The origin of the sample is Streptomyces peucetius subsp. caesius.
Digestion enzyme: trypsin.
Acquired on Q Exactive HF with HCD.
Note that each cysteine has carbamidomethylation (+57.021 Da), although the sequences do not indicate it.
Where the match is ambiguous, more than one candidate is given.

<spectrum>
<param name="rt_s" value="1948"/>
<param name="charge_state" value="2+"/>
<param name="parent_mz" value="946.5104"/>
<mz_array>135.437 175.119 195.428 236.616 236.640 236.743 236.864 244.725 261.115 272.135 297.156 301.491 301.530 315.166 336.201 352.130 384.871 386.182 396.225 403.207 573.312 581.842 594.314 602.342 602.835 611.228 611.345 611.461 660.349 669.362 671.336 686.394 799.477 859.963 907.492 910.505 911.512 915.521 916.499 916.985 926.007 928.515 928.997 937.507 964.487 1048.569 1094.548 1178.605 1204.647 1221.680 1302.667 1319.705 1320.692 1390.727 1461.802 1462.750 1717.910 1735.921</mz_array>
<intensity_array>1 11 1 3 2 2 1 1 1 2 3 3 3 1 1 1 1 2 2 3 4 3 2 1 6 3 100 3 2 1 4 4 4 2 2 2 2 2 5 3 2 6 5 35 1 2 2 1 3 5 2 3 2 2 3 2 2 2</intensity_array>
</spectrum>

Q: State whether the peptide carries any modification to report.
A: None to report.

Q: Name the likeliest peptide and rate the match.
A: VGASVAADHREILGINNR
Probability: 99%

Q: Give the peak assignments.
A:
611.345: y10^2+
937.507: precursor-H2O^2+
175.119: y1
928.515: y8
602.835: y10-NH3^2+
1221.680: y10
671.336: b8
686.394: y6
573.312: y5
799.477: y7
1319.705: b13
297.156: b4-H2O
1204.647: y10-NH3
403.207: y3
1390.727: y12-NH3
396.225: b5-H2O
272.135: y2-NH3
1717.910: b17
1302.667: b13-NH3
386.182: y3-NH3
911.512: y8-H2O isotope
910.505: y8-H2O
660.349: b13^2+
1735.921: y16
669.362: y6-NH3
315.166: b4
964.487: b10
602.342: y10-H2O^2+